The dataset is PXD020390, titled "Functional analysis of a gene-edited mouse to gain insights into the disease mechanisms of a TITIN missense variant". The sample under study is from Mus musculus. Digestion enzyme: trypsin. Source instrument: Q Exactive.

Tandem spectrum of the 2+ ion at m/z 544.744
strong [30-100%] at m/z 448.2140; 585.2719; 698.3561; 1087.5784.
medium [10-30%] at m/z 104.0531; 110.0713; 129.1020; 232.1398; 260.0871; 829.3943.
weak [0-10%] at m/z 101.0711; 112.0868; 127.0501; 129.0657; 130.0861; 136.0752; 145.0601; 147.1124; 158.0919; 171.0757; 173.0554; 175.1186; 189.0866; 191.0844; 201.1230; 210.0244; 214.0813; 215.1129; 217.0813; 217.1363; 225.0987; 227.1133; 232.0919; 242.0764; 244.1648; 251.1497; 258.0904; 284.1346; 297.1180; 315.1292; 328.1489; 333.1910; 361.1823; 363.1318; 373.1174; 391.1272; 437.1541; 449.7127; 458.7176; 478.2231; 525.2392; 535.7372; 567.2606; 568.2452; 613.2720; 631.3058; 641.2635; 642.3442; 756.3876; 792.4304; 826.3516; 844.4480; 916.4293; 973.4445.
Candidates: {"DGSMLHSEGR": "99%"}
Modifications: none; Chemical formula: C42H69N15O17S; Explained intensity: 76%; Cleavages seen: 9 of 9; Precursor neutral mass: 1087.473 Da
Fragment annotation:
  175.1186 y(1)
  232.1398 y(2)
  361.1823 y(3)
  448.2140 y(4)
  585.2719 y(5)
  698.3561 y(6)
  829.3943 y(7)
  916.4293 y(8)
  458.7176 y(8)^2+
  973.4445 y(9)
  173.0554 b(2)
  260.0871 b(3)
  391.1272 b(4)
  641.2635 b(6)
  158.0919 y(1)-NH3
  215.1129 y(2)-NH3
  567.2606 y(5)-H2O
  568.2452 y(5)-NH3
  284.1346 y(5)-H2O^2+
  449.7127 y(8)-H2O^2+
  478.2231 y(9)-H2O^2+
  242.0764 b(3)-H2O
  373.1174 b(4)-H2O
  145.0601 a(2)
  232.0919 a(3)
  363.1318 a(4)
  613.2720 a(6)
  535.7372 precursor-H2O^2+
  189.0866 internal SE-CO
  217.0813 internal SE
  225.0987 internal HS
  251.1497 internal LH
  104.0531 imm M
  110.0713 imm H
  112.0868 imm R-NH3